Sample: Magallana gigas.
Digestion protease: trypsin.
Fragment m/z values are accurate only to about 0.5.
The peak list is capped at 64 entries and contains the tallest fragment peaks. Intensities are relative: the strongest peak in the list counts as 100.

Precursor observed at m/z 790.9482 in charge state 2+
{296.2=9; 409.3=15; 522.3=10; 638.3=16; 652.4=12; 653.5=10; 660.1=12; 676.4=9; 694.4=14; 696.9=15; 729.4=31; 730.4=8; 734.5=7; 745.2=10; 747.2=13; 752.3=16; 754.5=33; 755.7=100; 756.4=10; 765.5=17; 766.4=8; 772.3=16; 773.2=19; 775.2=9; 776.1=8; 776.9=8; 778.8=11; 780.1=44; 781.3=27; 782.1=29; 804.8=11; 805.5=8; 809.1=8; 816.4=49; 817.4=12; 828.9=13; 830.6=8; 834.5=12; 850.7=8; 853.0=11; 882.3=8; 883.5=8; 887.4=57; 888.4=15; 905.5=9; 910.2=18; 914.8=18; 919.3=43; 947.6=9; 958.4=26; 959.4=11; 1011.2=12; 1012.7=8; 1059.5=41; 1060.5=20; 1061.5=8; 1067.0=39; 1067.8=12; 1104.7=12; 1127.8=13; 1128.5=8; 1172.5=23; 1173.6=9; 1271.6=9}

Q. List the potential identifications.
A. IPVVITAASPEDIQK (0.99)

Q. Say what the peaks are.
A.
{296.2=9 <?>; 409.3=15 <b4>; 522.3=10 <b5>; 638.3=16 <?>; 652.4=12 <?>; 653.5=10 <?>; 660.1=12 <?>; 676.4=9 <b7-H2O>; 694.4=14 <b7>; 696.9=15 <?>; 729.4=31 <y6>; 730.4=8 <y6 isotope>; 734.5=7 <y14²⁺>; 745.2=10 <?>; 747.2=13 <?>; 752.3=16 <?>; 754.5=33 <?>; 755.7=100 <?>; 756.4=10 <?>; 765.5=17 <b8>; 766.4=8 <b8 isotope>; 772.3=16 <?>; 773.2=19 <?>; 775.2=9 <?>; 776.1=8 <?>; 776.9=8 <?>; 778.8=11 <?>; 780.1=44 <?>; 781.3=27 <?>; 782.1=29 <precursor-H2O²⁺>; 804.8=11 <?>; 805.5=8 <?>; 809.1=8 <?>; 816.4=49 <y7>; 817.4=12 <y7 isotope>; 828.9=13 <?>; 830.6=8 <?>; 834.5=12 <b9-H2O>; 850.7=8 <?>; 853.0=11 <?>; 882.3=8 <?>; 883.5=8 <?>; 887.4=57 <y8>; 888.4=15 <y8 isotope>; 905.5=9 <?>; 910.2=18 <?>; 914.8=18 <?>; 919.3=43 <?>; 947.6=9 <?>; 958.4=26 <y9>; 959.4=11 <y9 isotope>; 1011.2=12 <?>; 1012.7=8 <?>; 1059.5=41 <y10>; 1060.5=20 <y10 isotope>; 1061.5=8 <?>; 1067.0=39 <?>; 1067.8=12 <?>; 1104.7=12 <?>; 1127.8=13 <?>; 1128.5=8 <?>; 1172.5=23 <y11>; 1173.6=9 <y11 isotope>; 1271.6=9 <y12>}

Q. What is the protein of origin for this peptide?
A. Small ribosomal subunit protein mS31 (A0A8W8JDX6), residues 108 to 122; number of other genes with the same peptide: 1.

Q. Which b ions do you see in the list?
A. b4, b5, b7 and b8.